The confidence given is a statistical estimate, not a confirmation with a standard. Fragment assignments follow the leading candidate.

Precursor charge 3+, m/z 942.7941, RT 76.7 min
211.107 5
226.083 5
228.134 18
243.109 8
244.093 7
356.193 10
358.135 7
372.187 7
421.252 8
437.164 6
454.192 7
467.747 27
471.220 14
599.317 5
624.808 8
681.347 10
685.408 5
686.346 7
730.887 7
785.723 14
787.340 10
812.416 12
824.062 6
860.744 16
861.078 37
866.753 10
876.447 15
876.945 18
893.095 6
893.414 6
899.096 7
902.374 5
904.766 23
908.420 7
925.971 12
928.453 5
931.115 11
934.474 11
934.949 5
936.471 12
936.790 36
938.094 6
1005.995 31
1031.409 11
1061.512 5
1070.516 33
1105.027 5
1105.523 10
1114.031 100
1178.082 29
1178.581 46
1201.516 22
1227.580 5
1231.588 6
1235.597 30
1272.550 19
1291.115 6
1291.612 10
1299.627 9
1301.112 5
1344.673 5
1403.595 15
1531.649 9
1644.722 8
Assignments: {"b2-NH3": 211.11, "b2": 228.13, "b3": 356.19, "internal-NQD": 358.14, "internal-QDK": 372.19, "y3": 421.25, "b4-NH3": 454.19, "y7++": 467.75, "b4": 471.22, "b5": 599.32, "y10++": 624.81, "y11++": 681.35, "y12++": 730.89, "y13++": 812.42, "y14++": 876.45, "y14++ M+1": 876.95, "y15++": 925.97, "y7": 934.47, "parent-H2O+++": 936.79, "y18-H2O++": 1105.52, "y19++": 1178.58, "y20-NH3++": 1227.58, "y10-NH3": 1231.59, "y21-H2O++": 1291.12, "y21-NH3++": 1291.61, "y11-NH3": 1344.67}
Top candidate: LNQDKPEC[+47.9847]VQYVLAQDRNNEVFR
Estimated confidence: strong, 85%
Also possible: something unlisted (very weak, 15%)
Mods: trioxidation on C8 | Theoretical neutral mass: 2825.3403 Da | Error: +7.1 ppm | Cleavages seen: 12 of 22 | Measured neutral mass: 2825.360 Da

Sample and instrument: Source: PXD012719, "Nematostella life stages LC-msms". The sample derives from Nematostella vectensis. The peptides result from digestion with trypsin. For these measurements the instrument was Q Exactive and fragmentation was done by HCD.